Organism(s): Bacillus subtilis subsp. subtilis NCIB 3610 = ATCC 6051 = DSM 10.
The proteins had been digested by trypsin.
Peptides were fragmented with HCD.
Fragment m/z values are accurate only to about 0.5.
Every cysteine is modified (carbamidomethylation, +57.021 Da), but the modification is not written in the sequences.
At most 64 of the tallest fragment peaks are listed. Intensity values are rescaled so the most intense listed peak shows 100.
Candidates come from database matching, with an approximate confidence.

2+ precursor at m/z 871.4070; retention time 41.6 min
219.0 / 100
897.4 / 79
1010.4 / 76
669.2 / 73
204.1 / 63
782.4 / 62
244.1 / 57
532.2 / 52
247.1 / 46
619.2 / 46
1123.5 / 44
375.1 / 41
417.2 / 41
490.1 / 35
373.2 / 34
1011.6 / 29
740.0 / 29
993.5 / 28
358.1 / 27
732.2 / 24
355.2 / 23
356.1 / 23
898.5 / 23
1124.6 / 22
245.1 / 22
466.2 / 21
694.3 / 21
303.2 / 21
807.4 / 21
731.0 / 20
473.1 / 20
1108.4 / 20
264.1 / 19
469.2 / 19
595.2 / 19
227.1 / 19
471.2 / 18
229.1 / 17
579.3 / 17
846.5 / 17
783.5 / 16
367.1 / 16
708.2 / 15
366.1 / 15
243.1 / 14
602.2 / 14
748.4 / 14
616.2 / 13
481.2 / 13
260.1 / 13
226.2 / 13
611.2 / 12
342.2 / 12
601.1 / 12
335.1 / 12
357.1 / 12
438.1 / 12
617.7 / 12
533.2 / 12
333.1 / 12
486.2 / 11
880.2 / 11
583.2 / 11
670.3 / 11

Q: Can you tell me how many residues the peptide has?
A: 15 residues.

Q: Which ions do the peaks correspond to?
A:
y2: 204.1
y3: 303.2
y4: 417.2
y5: 532.2
y6: 669.2
y7: 782.4
y8: 897.4
y9: 1010.4
y10: 1123.5
y13(2+): 748.4
b2: 247.1
b3: 375.1
b4: 490.1
b5: 619.2
b6: 732.2
b3-NH3: 358.1
b4-NH3: 473.1
b5-H2O: 601.1
b5-NH3: 602.2
a2: 219.0
y5 isotope: 533.2
y6 isotope: 670.3
y7 isotope: 783.5
y8 isotope: 898.5
y9 isotope: 1011.6
y10 isotope: 1124.6

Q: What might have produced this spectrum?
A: DMQDELLDLHDNVGK [confident, 99%]